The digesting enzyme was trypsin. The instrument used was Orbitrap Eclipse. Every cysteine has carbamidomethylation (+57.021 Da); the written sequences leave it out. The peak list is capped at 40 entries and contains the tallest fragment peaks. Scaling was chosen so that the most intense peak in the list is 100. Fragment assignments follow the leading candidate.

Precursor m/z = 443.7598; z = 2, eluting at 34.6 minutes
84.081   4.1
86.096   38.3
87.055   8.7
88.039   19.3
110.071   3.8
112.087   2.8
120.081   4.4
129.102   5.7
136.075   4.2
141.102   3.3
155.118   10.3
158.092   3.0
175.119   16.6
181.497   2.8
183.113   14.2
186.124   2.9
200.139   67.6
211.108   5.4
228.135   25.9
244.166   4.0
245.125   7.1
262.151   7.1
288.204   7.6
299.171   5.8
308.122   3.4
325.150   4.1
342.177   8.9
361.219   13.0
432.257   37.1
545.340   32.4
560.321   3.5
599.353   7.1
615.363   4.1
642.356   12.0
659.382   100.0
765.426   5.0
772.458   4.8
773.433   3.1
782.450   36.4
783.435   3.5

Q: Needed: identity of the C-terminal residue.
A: The residue is arginine (R).

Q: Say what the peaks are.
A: y1 at 175.119; y2 at 262.151; y3 at 361.219; y4 at 432.257; y5 at 545.340; y6 at 659.382; b2 at 228.135; b3 at 342.177; y1-NH3 at 158.092; y2-NH3 at 245.125; y6-NH3 at 642.356; b2-NH3 at 211.108; b3-NH3 at 325.150; a1 at 87.055; a2 at 200.139; internal NLA at 299.171; imm(L/I) at 86.096; imm(R-NH3) at 112.087

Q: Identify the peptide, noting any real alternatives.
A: {"NLNLAVSR": 0.99}

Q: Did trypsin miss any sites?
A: No missed sites.

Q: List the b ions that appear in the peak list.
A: b2 and b3.

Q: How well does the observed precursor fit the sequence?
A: The theoretical m/z is 443.7589, which gives an error of +2.1 ppm.